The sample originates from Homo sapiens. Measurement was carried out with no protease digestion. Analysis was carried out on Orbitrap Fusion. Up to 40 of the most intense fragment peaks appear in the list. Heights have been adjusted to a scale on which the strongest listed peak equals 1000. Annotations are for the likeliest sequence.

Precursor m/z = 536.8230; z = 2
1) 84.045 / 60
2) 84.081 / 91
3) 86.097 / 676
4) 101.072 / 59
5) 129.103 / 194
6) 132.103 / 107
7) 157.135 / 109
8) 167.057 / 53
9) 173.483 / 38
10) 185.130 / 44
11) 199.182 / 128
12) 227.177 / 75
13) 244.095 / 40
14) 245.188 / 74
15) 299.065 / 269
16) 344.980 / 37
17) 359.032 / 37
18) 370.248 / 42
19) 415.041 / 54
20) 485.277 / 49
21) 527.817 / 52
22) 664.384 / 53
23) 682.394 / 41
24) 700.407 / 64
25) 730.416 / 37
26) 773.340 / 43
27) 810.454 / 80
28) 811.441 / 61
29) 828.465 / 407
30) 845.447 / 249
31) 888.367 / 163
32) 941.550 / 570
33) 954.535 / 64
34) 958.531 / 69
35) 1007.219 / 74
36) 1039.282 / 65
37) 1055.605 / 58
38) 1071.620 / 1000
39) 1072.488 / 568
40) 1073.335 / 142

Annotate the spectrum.
84.045 -> imm. Q-NH3 | 84.081 -> imm. K-NH3 | 86.097 -> imm. L/I | 101.072 -> imm. Q | 132.103 -> y1 | 245.188 -> y2 | 370.248 -> b3 | 527.817 -> prec-H2O++ | 682.394 -> b6-H2O | 700.407 -> b6 | 810.454 -> b7-H2O | 811.441 -> b7-NH3 | 828.465 -> b7 | 941.550 -> b8

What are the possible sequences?
KLQQTTQLI (99%)
Likely co-fragmented peptide: ILDQKINEV, 2+, precursor 536.31. Ions: 227.177 -> b2 | 730.416 -> y6 | 845.447 -> y7 | 954.535 -> b8 | 958.531 -> y8